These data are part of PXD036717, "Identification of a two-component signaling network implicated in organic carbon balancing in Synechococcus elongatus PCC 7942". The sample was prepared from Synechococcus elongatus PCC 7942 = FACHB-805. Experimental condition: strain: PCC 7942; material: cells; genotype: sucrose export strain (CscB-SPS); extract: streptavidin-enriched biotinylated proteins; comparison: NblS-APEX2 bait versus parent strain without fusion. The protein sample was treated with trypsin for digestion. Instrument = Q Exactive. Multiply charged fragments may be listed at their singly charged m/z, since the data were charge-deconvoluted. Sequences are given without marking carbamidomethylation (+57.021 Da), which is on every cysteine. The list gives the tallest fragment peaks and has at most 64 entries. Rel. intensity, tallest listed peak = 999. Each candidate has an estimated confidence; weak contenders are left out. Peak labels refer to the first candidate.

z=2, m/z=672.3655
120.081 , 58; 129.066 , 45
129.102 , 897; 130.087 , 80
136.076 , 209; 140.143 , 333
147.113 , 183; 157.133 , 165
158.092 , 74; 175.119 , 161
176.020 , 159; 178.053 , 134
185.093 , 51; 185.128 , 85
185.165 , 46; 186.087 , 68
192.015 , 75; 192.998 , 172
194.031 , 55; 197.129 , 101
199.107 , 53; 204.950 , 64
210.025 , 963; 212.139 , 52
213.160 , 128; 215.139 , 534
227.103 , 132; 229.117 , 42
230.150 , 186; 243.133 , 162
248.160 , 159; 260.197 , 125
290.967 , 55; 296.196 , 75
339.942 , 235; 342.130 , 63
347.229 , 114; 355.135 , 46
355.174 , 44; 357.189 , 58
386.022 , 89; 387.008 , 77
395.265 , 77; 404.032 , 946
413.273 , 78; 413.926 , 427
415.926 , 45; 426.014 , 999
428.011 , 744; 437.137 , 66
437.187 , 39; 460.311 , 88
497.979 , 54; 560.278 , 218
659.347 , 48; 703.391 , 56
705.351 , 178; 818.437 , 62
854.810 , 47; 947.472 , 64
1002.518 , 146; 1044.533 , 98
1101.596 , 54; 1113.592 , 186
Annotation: 147.113 y1 +K | 248.160 y2 +T | 703.391 y6 | 1002.518 y9 +GNQ | 1101.596 y10 +V | 243.133 b2 +EI | 129.102 y1-H2O | 130.087 y1-NH3 | 230.150 y2-H2O | 215.139 a2
Peptide: EIVGNQLNLDTK
Conf.: highly likely
Modifications: none; Calculated monoisotopic mass: 1342.7092 Da; Precursor mass error: +5.4 ppm; Backbone bonds with an ion: 5 of 11; Measured neutral mass: 1342.716 Da; Residues whose order the peaks leave open: E1-I2, G4-Q6, L7-D10